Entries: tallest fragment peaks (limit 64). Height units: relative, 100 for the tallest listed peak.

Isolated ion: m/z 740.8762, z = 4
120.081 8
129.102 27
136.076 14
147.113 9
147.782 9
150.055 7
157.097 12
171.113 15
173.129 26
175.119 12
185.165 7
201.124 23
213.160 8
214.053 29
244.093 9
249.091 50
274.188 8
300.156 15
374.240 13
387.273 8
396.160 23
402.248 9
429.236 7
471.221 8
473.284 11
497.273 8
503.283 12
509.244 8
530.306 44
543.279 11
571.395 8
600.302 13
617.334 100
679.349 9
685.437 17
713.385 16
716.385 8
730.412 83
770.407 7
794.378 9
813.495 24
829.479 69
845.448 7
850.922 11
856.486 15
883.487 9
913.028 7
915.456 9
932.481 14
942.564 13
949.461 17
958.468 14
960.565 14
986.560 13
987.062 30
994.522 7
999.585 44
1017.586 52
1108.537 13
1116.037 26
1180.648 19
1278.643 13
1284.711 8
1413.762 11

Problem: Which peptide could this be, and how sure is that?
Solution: SLLDLDKEYVC[+57.0215]NHLQSISDLSGANLR (0.99)

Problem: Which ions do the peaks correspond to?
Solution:
136.076,Y immonium
173.129,a2
175.119,y1
201.124,b2
402.248,y3
429.236,b4
473.284,y4
530.306,y5
617.334,y6
794.378,b13++
845.448,y8
850.922,b14++
915.456,y9-NH3
932.481,y9
949.461,b16-H2O++
958.468,b16++
1116.037,b19++

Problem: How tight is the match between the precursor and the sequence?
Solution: We calculate m/z 740.8750, so the error is +1.6 ppm.

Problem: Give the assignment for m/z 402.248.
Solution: m/z 402.248: y3, the last 3 residues (NLR), charge 1+.